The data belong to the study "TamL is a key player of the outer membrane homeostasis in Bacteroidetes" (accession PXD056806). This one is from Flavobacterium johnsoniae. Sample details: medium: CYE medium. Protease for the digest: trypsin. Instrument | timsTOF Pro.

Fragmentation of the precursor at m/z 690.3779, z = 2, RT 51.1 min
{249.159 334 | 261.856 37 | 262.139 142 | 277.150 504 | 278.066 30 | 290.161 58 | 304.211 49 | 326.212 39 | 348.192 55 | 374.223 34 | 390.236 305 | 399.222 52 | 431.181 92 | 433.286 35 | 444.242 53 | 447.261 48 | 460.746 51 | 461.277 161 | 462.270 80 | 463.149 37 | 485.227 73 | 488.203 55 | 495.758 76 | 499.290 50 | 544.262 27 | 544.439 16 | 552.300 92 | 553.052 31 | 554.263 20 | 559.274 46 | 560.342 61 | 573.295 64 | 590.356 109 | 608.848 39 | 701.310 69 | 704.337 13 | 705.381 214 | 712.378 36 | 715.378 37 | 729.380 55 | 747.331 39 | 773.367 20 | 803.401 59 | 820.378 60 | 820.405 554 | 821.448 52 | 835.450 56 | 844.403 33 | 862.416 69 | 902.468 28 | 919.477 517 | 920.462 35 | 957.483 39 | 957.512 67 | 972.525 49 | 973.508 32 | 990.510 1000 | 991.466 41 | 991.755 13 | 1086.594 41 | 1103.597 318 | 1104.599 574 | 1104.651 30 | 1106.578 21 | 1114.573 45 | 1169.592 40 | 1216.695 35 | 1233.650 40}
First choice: YLIAVDDSLKDK
Confidence: 99%
Modified residues: none | Chemical formula: C62H102N14O21 | Precursor error: +5.0 ppm | Explained intensity: 64% | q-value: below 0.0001 | Neutral mass: 1378.741 Da
Assigned peaks: a2 = 249.159; y2 = 262.139; b2 = 277.150; b3 = 390.236; IAVD internal = 399.222; DDSL internal = 431.181; b4 = 461.277; y9++ = 495.758; y10++ = 552.300; b5 = 560.342; y5 = 590.356; y11++ = 608.848; y6 = 705.381; y7 = 820.405; y8 = 919.477; b9 = 990.510; y10 = 1103.597; y11 = 1216.695; b11 = 1233.650